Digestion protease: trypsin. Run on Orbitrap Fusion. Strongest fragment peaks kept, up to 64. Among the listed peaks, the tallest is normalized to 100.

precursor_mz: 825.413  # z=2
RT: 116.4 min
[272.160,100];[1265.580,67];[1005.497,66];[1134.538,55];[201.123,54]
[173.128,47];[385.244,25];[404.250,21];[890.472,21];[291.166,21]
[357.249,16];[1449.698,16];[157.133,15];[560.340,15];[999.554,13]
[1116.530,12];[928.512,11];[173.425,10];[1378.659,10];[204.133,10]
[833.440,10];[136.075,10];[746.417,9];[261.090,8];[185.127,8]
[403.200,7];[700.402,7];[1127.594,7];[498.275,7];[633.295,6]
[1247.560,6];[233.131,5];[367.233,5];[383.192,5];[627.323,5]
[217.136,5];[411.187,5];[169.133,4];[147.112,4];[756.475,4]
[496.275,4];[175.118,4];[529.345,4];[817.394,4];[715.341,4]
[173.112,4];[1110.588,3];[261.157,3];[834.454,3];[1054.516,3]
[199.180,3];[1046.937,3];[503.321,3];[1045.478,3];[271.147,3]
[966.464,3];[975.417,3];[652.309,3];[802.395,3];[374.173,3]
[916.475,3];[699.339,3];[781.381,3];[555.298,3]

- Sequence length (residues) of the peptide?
  The peptide has 16 residues.

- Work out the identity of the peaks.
  147.112	y1
157.133	AI-CO internal
173.128	a2
185.127	AI internal
201.123	b2
204.133	y2
261.090	ME internal
272.160	b3
291.166	y3
357.249	a4
367.233	b4-H2O
374.173	IME internal
385.244	b4
404.250	y4
498.275	b5-H2O
503.321	y5
560.340	y6
627.323	b6-H2O
633.295	y12++
746.417	y7
833.440	y8
890.472	y9
1005.497	y10
1116.530	y11-H2O
1134.538	y11
1247.560	y12-H2O
1265.580	y12
1378.659	y13
1449.698	y14

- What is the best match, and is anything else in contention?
  TVAIMEN[Deamidated]GSWGVLSGK - 99%

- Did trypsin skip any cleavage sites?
  Zero missed sites.

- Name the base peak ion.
  m/z 272.160 is assigned as b3, that is, the first 3 residues (TVA), charge 1+.

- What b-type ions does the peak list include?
  b2, b3 and b4.

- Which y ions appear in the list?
  y1, y2, y3, y4, y5, y6, y7, y8, y9, y10, y11, y12, y13 and y14.